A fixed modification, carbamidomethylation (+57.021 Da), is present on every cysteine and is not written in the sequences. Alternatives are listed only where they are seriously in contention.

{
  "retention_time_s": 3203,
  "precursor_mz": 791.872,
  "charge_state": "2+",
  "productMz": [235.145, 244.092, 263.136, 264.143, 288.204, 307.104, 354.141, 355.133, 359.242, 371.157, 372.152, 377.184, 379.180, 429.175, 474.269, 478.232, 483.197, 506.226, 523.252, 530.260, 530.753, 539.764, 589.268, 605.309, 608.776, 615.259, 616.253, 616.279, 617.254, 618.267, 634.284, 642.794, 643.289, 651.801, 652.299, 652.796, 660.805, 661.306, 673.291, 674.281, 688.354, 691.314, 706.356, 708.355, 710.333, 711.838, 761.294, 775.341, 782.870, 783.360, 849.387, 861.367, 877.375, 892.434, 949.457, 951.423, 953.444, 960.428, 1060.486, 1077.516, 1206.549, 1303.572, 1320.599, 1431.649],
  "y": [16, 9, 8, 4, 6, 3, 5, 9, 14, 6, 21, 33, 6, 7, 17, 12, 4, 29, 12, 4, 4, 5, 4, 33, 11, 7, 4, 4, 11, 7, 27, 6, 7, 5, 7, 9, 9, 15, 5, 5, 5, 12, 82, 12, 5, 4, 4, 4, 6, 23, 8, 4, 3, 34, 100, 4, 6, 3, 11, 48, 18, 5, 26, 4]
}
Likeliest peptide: YVNEQGWTMDAIR (confident)
Calculated monoisotopic mass: 1581.7246 Da | Backbone bonds with an ion: 11 of 12 | Observed mass: 1581.729 Da | Order not fixed by the main ion series: I12-R13
Fragment matches: 949.457: y8 | 706.356: y6 | 1077.516: y9 | 892.434: y7 | 377.184: b3 | 605.309: y5 | 506.226: b4 | 634.284: b5 | 1320.599: y11 | 783.360: precursor-NH3++ | 372.152: NEQ internal | 1206.549: y10 | 474.269: y4 | 235.145: a2 | 661.306: y11++ 13C | 359.242: y3 | 478.232: a4 | 691.314: b6 | 1060.486: y9-NH3 | 617.254: b5-NH3 | 660.805: y11++ | 652.796: y11-NH3++ 13C | 244.092: NE internal | 263.136: b2 | 849.387: a7 | 429.175: NEQG internal | 652.299: y11-NH3++ | 288.204: y2 | 782.870: precursor-H2O++ | 651.801: y11-H2O++ | 674.281: b6-NH3 | 354.141: NEQ-H2O internal | 673.291: b6-H2O | 710.333: y12++ | 688.354: y6-H2O | 1303.572: y11-NH3 | 530.753: y9-NH3++ | 616.279: b5-H2O | 530.260: y9-H2O++ | 877.375: b7 | 960.428: b8-H2O

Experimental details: Taxon: Adineta vaga. The sample: material: whole animal soluble protein extract. Digestion: trypsin. Instrument | timsTOF Pro.